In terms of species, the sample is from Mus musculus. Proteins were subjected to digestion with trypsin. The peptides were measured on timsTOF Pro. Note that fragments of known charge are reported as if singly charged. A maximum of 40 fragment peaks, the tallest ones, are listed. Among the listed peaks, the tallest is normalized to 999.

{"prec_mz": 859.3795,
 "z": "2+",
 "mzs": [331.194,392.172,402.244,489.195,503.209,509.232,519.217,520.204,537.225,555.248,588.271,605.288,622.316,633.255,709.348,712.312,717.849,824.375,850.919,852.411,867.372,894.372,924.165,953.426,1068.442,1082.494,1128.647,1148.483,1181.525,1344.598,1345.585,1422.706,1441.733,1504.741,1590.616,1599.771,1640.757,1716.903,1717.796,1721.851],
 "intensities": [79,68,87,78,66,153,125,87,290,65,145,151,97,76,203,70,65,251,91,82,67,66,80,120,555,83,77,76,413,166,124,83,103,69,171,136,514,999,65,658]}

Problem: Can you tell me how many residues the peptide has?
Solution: 14 residues long.

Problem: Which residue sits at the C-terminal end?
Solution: It is arginine (R).

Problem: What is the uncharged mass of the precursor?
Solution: Using (m/z − 1.00728) × 2, the mass is 1716.744 Da.

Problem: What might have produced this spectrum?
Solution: SSAQYIDEN[Deamidated]C[Carbamidomethyl]FNLR
Confidence: secure

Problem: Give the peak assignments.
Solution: 1068.44 -> y8, 1181.53 -> y9, 537.23 -> b5, 824.38 -> y6, 709.35 -> y5, 1344.60 -> y10, 519.22 -> b5-H2O, 953.43 -> y7, 402.24 -> y3, 520.20 -> b5-NH3, 894.37 -> b8